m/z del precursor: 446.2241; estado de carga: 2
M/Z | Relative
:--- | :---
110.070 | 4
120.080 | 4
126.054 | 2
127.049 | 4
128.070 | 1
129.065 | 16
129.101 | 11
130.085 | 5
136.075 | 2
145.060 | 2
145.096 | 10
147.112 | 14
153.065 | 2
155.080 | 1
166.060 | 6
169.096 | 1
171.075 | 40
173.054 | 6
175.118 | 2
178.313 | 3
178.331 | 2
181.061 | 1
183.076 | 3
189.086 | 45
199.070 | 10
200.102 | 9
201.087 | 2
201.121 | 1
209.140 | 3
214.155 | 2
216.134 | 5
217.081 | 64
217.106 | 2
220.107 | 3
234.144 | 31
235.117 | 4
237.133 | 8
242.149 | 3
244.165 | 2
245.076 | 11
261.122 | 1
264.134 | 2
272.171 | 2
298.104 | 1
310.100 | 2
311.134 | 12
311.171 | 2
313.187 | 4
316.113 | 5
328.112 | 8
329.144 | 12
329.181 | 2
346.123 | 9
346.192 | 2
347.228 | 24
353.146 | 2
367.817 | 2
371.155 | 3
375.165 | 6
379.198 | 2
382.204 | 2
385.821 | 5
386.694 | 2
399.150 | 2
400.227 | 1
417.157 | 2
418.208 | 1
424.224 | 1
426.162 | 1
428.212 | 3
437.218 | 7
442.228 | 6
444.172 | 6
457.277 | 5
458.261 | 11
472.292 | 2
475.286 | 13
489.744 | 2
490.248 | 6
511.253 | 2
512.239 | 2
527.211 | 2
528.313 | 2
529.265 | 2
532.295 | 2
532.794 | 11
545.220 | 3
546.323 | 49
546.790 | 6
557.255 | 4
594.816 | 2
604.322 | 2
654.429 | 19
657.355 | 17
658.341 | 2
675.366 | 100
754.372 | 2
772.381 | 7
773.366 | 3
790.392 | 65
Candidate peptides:
#1 TDEAQLSK (prob. 0.99)
Modifications: none | Share of listed intensity explained: 72% | Bond coverage: 7 of 7 | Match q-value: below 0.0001 | Cleavage: one end was not made by the enzyme | Stretches of unproven order: none
Peak assignments:
m/z 129.101: y1-H2O+
m/z 130.085: y1-NH3+
m/z 147.112: y1+
m/z 183.076: int EA-H2O
m/z 189.086: a2+
m/z 199.070: b2-H2O+
m/z 200.102: int AQ
m/z 201.087: int EA
m/z 201.121: int LS
m/z 214.155: int QL-CO
m/z 216.134: y2-H2O+
m/z 217.081: b2+
m/z 234.144: y2+
m/z 242.149: int QL
m/z 245.076: int DE
m/z 298.104: int DEA-H2O
m/z 311.134: int EAQ-H2O
m/z 313.187: int AQL
m/z 316.113: int DEA
m/z 328.112: b3-H2O+
m/z 329.144: int EAQ
m/z 329.181: y6-H2O++
m/z 346.123: b3+
m/z 347.228: y3+
m/z 386.694: y7-H2O++
m/z 399.150: b4-H2O+
m/z 417.157: b4+
m/z 437.218: prec-H2O++
m/z 442.228: int EAQL
m/z 444.172: int DEAQ
m/z 457.277: y4-H2O+
m/z 458.261: y4-NH3+
m/z 475.286: y4+
m/z 527.211: b5-H2O+
m/z 528.313: y5-H2O+
m/z 545.220: b5+
m/z 546.323: y5+
m/z 657.355: y6-H2O+
m/z 658.341: y6-NH3+
m/z 675.366: y6+
m/z 772.381: y7-H2O+
m/z 773.366: y7-NH3+
m/z 790.392: y7+

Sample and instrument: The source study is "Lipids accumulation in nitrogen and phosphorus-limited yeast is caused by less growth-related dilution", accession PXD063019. Species listed for the study: Yarrowia lipolytica and Rhodotorula toruloides. Proteins were proteolysed with trypsin. MS/MS fragmentation: HCD.